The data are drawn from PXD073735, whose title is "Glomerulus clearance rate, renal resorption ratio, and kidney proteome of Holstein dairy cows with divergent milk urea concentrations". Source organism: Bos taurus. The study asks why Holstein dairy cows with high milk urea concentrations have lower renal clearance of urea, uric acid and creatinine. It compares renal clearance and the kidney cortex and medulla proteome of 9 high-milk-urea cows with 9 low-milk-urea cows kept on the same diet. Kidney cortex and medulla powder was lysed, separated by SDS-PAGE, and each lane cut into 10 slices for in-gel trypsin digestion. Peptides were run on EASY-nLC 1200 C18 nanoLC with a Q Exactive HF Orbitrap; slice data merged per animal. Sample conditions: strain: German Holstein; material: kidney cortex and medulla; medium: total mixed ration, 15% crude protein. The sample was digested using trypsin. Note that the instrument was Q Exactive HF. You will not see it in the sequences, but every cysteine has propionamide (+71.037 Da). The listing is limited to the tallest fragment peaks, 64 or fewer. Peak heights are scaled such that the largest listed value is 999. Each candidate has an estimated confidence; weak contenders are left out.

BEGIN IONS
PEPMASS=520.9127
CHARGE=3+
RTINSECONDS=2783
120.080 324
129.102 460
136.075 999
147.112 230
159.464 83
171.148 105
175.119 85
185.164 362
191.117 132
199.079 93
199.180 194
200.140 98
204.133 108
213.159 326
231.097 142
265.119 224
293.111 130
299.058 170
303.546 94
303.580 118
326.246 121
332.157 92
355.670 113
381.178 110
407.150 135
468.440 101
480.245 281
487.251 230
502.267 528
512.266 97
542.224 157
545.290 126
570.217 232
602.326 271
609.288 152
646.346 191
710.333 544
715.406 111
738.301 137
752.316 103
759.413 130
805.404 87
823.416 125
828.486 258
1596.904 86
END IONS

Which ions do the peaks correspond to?
y1: 147.112
y3: 381.178
y4: 480.245
y5: 609.288
y6: 710.333
y6^2: 355.670
y7: 823.416
b2: 293.111
b4: 407.150
b5: 570.217
b7: 738.301
y1-H2O: 129.102
y5-CH4SO: 545.290
y7-H2O: 805.404
y9-H2O^2: 487.251
a2: 265.119
a5: 542.224
internal TE: 231.097
internal YPA: 332.157
internal PALTE: 512.266
immonium Y: 136.075

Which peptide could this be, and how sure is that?
YEGGYPALTEVM(+15.99)SK
Confidence: high

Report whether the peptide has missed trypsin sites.
No, none.